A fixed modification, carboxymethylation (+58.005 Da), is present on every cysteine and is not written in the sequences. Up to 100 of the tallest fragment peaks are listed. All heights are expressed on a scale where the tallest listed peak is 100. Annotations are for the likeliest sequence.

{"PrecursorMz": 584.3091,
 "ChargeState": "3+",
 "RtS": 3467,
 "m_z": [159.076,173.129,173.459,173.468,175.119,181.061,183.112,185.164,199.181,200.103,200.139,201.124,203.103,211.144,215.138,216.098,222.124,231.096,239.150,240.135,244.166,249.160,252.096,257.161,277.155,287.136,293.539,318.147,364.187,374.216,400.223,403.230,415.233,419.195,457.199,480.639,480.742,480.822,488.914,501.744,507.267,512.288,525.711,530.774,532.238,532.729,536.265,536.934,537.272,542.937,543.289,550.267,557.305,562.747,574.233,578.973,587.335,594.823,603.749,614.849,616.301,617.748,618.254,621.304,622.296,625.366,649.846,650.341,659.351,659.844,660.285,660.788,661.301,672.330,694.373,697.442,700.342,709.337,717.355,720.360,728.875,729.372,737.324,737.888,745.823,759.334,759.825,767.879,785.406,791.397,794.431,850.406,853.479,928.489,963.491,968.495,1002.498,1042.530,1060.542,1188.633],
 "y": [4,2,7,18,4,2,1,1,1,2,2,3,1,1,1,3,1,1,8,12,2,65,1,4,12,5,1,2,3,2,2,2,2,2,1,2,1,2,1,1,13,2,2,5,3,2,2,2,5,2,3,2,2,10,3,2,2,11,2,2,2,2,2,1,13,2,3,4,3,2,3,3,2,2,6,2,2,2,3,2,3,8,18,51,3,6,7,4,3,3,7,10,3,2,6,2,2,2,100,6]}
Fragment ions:
159.076  internal-SA
173.129  internal-LS-CO
175.119  y1
183.112  internal-LS-H2O
200.103  internal-AQ
201.124  internal-LS
211.144  internal-PL
249.160  a2
257.161  internal-QK
277.155  b2
287.136  internal-SAQ
364.187  b3
400.223  internal-LSAQ
415.233  internal-SAQK
507.267  y4
530.774  y9^2
594.823  y10^2
622.296  y5
649.846  y11-H2O^2
650.341  y11-NH3^2
694.373  y12^2
728.875  y13-H2O^2
729.372  y13-NH3^2
737.324  y6
737.888  y13^2
794.431  y14^2
850.406  y7
963.491  y8
1042.530  y9-H2O
1060.542  y9
1188.633  y10
Assignment: YLSAQKPLLDDGQFR (confidence 99%)
Modified residues: none; Theoretical neutral mass: 1749.9050 Da; Neutral mass: 1749.905 Da; Order taken from the database: A4-Q5, G12-F14

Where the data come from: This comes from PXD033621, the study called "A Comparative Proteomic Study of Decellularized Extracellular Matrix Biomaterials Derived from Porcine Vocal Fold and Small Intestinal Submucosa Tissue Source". The specimen is from Sus scrofa. Conditions of this sample: material: vocal fold; treatment: decellularized. Peptides were produced with trypsin as the protease. Data acquired on Orbitrap Fusion.